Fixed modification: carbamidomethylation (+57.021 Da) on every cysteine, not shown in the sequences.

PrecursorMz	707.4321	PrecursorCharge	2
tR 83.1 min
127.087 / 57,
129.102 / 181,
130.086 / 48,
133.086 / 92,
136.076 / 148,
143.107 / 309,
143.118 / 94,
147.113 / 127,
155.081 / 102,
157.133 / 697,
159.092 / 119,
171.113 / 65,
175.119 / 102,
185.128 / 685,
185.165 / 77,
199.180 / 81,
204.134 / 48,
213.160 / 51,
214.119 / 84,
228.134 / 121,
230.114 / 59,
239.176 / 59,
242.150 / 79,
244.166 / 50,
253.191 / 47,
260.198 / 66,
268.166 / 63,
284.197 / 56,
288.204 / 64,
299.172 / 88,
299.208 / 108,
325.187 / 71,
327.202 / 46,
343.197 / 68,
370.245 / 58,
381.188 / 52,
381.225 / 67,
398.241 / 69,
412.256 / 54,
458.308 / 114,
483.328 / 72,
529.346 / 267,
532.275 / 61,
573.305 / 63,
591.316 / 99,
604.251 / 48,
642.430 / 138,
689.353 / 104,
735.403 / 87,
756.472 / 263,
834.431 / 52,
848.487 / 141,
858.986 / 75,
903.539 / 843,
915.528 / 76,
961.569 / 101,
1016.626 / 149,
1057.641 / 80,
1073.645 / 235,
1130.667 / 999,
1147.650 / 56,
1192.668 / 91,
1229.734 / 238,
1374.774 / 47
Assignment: ALVGGIFNLAAVLR
Match confidence: 99%
Next best: none found
Chemical formula: C66H112N18O16 | Calculated mass: 1412.8504 Da | Error: -0.5 ppm | Share of listed intensity explained: 63% | Residues the ladder does not order: A1-L2, A11-V12
Interpreted peaks: 175.119 [y1], 288.204 [y2], 458.308 [y4], 529.346 [y5], 642.430 [y6], 756.472 [y7], 903.539 [y8], 1016.626 [y9], 1073.645 [y10], 1130.667 [y11], 1229.734 [y12], 185.128 [b2], 284.197 [b3], 398.241 [b5], 370.245 [y3-NH3], 157.133 [a2], 143.118 [internal GI-CO], 171.113 [internal GI], 185.165 [internal LV-CO], 213.160 [internal LV], 214.119 [internal VGG], 228.134 [internal NL], 242.150 [internal AAV], 299.172 [internal NLA], 327.202 [internal LVGG]

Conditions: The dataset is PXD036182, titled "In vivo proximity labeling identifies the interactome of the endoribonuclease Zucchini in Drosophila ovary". The sample originates from Drosophila melanogaster. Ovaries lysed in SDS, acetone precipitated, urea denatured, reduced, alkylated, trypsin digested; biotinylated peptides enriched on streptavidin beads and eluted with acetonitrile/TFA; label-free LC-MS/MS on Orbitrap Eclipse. Sample details: material: ovary; genotype: transgenic Zucchini-TurboID; treatment: bait: Zucchini-TurboID; extract: streptavidin-enriched biotinylated peptides. The proteins had been digested by trypsin. These are HCD spectra acquired on Orbitrap Eclipse.